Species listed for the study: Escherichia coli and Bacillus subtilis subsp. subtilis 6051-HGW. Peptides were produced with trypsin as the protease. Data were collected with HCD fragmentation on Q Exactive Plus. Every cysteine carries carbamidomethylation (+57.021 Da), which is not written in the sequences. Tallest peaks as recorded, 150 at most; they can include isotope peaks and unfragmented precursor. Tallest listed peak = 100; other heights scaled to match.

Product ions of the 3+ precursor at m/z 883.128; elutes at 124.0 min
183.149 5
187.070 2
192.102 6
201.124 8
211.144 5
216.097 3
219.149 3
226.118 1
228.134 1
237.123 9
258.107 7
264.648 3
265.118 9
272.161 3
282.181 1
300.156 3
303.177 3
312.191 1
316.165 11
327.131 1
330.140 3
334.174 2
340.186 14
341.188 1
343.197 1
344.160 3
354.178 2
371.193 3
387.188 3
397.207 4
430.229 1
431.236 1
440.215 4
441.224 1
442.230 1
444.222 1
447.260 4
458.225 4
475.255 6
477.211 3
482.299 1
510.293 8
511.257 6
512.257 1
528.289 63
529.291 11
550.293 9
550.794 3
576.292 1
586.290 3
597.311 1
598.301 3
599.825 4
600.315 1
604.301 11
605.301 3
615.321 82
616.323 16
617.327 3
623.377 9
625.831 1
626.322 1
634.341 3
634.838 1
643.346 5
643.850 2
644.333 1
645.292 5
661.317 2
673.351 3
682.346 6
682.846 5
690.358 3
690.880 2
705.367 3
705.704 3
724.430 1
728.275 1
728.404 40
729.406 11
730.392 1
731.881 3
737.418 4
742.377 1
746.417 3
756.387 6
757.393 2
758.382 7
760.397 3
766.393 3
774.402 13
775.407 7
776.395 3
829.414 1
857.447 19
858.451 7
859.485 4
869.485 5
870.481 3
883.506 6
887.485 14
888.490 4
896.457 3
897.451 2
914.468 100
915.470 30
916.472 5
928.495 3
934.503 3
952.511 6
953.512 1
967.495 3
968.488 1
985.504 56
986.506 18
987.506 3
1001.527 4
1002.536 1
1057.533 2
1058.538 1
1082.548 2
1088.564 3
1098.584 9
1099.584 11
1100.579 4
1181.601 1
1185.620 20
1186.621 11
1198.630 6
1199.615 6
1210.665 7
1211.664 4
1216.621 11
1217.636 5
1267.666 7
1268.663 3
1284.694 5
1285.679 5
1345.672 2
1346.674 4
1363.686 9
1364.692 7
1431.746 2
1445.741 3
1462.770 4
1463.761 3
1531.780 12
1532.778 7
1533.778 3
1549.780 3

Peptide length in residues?
Number of residues: 24.

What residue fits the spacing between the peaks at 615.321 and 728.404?
They sit 113.083 apart, and that matches leucine or isoleucine (L/I) (residue mass 113.084).

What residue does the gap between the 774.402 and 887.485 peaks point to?
Measured gap 113.083 versus residue mass 113.084: a match to leucine or isoleucine (L/I).

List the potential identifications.
YTPLEGLINSQFVSIAGEISPQQR (0.99)

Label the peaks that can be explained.
y2 303.177
y3 431.236
y4 528.289
y4++ 264.648
y5 615.321
y6 728.404
y7 857.447
y8 914.468
y9 985.504
y10 1098.584
y11 1185.620
y12 1284.694
y13 1431.746
b2 265.118
b4 475.255
b5 604.301
b6 661.317
b7 774.402
b8 887.485
b9 1001.527
b10 1088.564
b11 1216.621
b12 1363.686
b14 1549.780
y4-NH3 511.257
y5-H2O 597.311
y8-H2O 896.457
y9-H2O 967.495
y12-NH3 1267.666
y12-NH3++ 634.341
b3-H2O 344.160
b5-H2O 586.290
b7-H2O 756.387
b12-H2O 1345.672
b13-NH3 1445.741
b14-H2O 1531.780
a2 237.123
a3 334.174
a4 447.260
internal PL-CO 183.149
internal EG 187.070
internal SI 201.124
internal PL 211.144
internal SQ 216.097
internal PQ 226.118
internal IN 228.134
internal AGE 258.107
internal SIA 272.161
internal LEG 300.156
internal TPL 312.191
internal NSQ 330.140
internal PLE 340.186
internal PQQ 354.178
internal IAGE 371.193
internal GEIS 387.188
internal PLEG 397.207
internal NSQF 477.211
internal PLEGL 510.293
internal PLEGLI 623.377
internal PLE isotope 341.188
y4-NH3 isotope 512.257
y4 isotope 529.291
b5 isotope 605.301
y5 isotope 616.323
y5 2nd isotope 617.327
y12-NH3++ isotope 634.838
y6 isotope 729.406
b7-H2O isotope 757.393
b7 isotope 775.407
y7 isotope 858.451
b8 isotope 888.490
y8 isotope 915.470
y8 2nd isotope 916.472
y9 isotope 986.506
y9 2nd isotope 987.506
b9 isotope 1002.536
y10 isotope 1099.584
y10 2nd isotope 1100.579
y11 isotope 1186.621
y12-NH3 isotope 1268.663
b12-H2O isotope 1346.674
b12 isotope 1364.692
b14-H2O isotope 1532.778
b14-H2O 2nd isotope 1533.778

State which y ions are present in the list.
y2, y3, y4, y5, y6, y7, y8, y9, y10, y11, y12 and y13.

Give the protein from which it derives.
Iron-sulfur cluster assembly protein SufD (sufD, P77689, Escherichia coli), residues 51 to 74.

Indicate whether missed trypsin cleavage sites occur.
No.